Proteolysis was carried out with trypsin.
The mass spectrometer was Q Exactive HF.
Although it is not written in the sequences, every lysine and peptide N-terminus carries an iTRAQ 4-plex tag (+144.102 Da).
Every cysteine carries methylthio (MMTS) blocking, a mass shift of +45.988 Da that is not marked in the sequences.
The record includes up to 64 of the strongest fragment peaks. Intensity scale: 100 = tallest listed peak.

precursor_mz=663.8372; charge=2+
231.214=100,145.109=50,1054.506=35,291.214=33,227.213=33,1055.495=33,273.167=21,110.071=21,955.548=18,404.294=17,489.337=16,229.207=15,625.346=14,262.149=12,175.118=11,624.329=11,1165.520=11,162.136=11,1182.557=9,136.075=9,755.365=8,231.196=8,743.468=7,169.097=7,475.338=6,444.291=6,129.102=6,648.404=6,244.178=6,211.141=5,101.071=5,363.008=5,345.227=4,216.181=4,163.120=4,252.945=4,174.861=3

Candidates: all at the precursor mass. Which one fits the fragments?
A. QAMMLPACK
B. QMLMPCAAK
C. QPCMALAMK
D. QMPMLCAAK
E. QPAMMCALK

Selected: E, QPAMMCALK. b and y ions matched to peaks: 3 for A, 3 for B, 3 for C, 3 for D and 7 for E.

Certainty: near certain, 99%
Interpreted peaks: {"101.071": "Q immonium", "145.109": "intact tag", "273.167": "b1", "291.214": "y1", "404.294": "y2", "475.338": "y3", "624.329": "y4", "755.365": "y5", "1054.506": "y8"}